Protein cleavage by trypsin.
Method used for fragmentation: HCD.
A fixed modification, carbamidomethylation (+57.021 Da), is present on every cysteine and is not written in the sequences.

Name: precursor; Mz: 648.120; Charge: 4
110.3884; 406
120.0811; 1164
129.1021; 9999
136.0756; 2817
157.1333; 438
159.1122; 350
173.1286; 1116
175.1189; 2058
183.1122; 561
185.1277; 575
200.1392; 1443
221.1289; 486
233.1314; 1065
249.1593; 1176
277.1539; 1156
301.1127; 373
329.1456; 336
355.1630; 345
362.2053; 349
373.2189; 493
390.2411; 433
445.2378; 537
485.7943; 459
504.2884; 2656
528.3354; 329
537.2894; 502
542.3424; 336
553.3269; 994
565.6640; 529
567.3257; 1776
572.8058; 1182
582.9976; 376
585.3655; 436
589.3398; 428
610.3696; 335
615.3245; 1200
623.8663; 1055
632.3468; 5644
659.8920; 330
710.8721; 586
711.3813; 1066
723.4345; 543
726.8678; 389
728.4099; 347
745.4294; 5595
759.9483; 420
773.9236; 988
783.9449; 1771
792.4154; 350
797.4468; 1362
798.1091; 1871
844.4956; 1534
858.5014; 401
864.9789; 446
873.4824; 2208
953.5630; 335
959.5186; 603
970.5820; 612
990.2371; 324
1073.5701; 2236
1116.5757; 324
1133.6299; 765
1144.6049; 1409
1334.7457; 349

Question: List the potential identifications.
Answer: AKPNRKLTFLYLANDVIQNSKR - very strong

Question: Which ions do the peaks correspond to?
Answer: y1 at 175.1189; y3 at 390.2411; y4 at 504.2884; y5 at 632.3468; y6 at 745.4294; y6++ at 373.2189; y7 at 844.4956; y8 at 959.5186; y9 at 1073.5701; y9++ at 537.2894; y10 at 1144.6049; y10++ at 572.8058; y20+++ at 797.4468; b2 at 200.1392; b10++ at 585.3655; b12++ at 723.4345; b15++ at 873.4824; y5-NH3 at 615.3245; y6-NH3 at 728.4099; b2-NH3 at 183.1122; b15-NH3++ at 864.9789; internal LA-CO at 157.1333; internal LA at 185.1277; internal LY-CO at 249.1593; internal LY at 277.1539; internal AND at 301.1127; internal NDV at 329.1456; internal LTF at 362.2053; F immonium at 120.0811; Y immonium at 136.0756